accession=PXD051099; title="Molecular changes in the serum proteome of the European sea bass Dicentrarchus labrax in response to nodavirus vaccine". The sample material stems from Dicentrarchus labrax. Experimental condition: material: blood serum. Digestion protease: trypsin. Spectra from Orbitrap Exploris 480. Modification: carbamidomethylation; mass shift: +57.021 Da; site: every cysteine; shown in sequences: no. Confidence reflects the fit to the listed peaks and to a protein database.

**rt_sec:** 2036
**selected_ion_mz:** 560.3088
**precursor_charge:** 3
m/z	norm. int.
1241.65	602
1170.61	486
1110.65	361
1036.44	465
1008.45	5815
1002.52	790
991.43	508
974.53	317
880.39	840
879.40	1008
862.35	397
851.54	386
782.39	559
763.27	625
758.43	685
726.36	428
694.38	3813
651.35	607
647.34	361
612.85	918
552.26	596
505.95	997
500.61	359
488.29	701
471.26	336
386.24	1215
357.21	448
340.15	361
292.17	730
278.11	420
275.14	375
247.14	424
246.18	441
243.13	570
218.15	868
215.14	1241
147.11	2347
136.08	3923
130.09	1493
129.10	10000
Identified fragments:
* 129.10 = y1-H2O
* 136.08 = imm Y
* 694.38 = y12++
* 147.11 = y1
* 130.09 = y1-NH3
* 386.24 = y4
* 505.95 = y13+++
* 612.85 = y11++
* 218.15 = y2
* 292.17 = b2
* 758.43 = y13++
* 851.54 = y8
* 275.14 = b2-NH3
* 647.34 = b10++
* 1110.65 = y10
Proposed peptide: YKYNCVIRPVPAAK [99%]
Elemental formula: C77H123N21O19S; Calculated mass: 1677.9025 Da; Precursor error: +1.2 ppm; Backbone bonds with an ion: 8 of 13; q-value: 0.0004; Protein match: Cystatin fetuin-B-type domain-containing protein (A0A8P4G3X5); Position in protein: 131-144; Taxon: Dicentrarchus labrax; Measured neutral mass: 1677.905 Da; Specificity: one end was not made by the enzyme; Stretches of unproven order: C5-V6, I7-V10, P11-A12